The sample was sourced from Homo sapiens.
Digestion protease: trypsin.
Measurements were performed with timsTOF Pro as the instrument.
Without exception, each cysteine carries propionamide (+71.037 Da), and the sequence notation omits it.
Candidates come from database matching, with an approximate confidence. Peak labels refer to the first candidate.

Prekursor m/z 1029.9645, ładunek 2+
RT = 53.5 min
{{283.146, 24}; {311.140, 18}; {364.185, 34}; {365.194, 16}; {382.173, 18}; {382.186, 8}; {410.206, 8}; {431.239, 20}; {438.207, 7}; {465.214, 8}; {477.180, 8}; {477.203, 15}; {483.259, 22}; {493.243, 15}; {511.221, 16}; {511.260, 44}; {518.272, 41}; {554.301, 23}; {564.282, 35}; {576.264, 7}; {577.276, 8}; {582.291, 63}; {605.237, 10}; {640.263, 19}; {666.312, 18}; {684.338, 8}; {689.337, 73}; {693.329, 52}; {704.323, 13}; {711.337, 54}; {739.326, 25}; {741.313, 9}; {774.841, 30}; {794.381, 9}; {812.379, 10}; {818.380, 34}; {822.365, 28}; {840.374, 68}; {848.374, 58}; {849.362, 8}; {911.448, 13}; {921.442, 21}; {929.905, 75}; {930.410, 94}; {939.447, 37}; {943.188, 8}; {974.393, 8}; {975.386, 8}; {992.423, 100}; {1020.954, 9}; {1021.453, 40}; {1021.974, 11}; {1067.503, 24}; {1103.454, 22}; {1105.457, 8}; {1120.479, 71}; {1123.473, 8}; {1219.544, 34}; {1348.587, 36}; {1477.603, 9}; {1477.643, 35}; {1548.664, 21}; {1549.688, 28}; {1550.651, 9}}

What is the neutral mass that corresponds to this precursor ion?
The m/z less the proton mass (1.00728), all multiplied by 2, is 2057.914 Da.

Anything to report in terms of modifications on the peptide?
None.

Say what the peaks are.
m/z 283.146: int(YF-CO)
m/z 311.140: int(YF)
m/z 364.185: b3
m/z 382.173: int(YFA)
m/z 410.206: int(VYF)
m/z 431.239: y3
m/z 483.259: a4
m/z 493.243: b4-H2O
m/z 511.221: int(YFAE)
m/z 511.260: b4
m/z 518.272: y4
m/z 554.301: a5
m/z 564.282: b5-H2O
m/z 582.291: b5
m/z 689.337: y6
m/z 693.329: b6-H2O
m/z 711.337: b6
m/z 739.326: y12++
m/z 774.841: y13++
m/z 812.379: a7
m/z 818.380: y7
m/z 822.365: b7-H2O
m/z 840.374: b7
m/z 848.374: y14++
m/z 911.448: a8
m/z 921.442: b8-H2O
m/z 929.905: y15++
m/z 930.410: y15++ isotope
m/z 939.447: b8
m/z 975.386: y8-NH3
m/z 992.423: y8
m/z 1020.954: parent-H2O++
m/z 1021.453: parent-NH3++
m/z 1067.503: b9
m/z 1103.454: y9-NH3
m/z 1120.479: y9
m/z 1219.544: y10
m/z 1348.587: y11
m/z 1477.643: y12
m/z 1548.664: y13

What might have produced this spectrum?
TVYFAEEVQCEGNSFHK
Probability: 99%

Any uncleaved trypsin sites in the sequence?
No site was missed.

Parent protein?
Cysteine and glycine-rich protein 1 (CSRP1, P21291), residues 16 to 32.

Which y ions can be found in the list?
y3, y4, y6, y7, y8, y9, y10, y11, y12, y13, y14 and y15.